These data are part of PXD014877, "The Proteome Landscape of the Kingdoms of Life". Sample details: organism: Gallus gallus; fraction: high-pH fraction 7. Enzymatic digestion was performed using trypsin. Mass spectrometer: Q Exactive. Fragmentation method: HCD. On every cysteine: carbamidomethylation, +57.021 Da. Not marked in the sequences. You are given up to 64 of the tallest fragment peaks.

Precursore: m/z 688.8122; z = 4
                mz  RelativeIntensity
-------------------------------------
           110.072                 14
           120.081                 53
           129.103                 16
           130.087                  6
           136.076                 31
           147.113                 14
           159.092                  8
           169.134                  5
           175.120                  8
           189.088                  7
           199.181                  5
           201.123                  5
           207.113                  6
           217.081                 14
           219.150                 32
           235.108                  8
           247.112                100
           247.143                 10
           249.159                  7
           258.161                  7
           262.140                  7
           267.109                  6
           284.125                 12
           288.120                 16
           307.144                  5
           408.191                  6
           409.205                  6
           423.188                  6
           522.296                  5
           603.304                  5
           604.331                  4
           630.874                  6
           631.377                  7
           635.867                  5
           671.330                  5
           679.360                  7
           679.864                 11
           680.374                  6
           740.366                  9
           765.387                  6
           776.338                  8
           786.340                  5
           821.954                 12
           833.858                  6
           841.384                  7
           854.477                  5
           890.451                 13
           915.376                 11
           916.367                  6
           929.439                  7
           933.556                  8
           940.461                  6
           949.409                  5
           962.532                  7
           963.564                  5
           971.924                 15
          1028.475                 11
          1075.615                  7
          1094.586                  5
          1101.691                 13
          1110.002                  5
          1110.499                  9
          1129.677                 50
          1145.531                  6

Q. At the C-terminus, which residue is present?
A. Lysine, K.

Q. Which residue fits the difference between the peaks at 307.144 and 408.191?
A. With a residue mass of 101.048, threonine (T) matches the gap of 101.047.

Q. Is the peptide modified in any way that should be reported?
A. No reportable modification.

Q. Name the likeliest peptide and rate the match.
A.
1. VFSEAYLLYDHEAQHYNTYTCK - near certain, 99%

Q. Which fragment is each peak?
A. 110.072 imm H; 120.081 imm F; 129.103 y1-H2O; 130.087 y1-NH3; 136.076 imm Y; 147.113 y1; 219.150 a2; 247.143 b2; 288.120 internal SEA; 307.144 y2; 408.191 y3; 776.338 y12 2+; 786.340 y6; 833.858 y13 2+; 915.376 y14 2+; 949.409 y7; 971.924 y15 2+; 1028.475 y16 2+; 1110.002 y17 2+; 1110.499 y17 2+ isotope; 1145.531 y18 2+

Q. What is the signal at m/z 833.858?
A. The signal at m/z 833.858 is annotated y13 2+: the last 13 residues (DHEAQHYNTYTCK), charge 2+.

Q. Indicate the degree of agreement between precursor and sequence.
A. The m/z should be 688.8142 in theory, so the error is -2.8 ppm.

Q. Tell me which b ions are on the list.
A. b2.

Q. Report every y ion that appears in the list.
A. y1, y2, y3, y6, y7, y12, y13, y14, y15, y16, y17 and y18.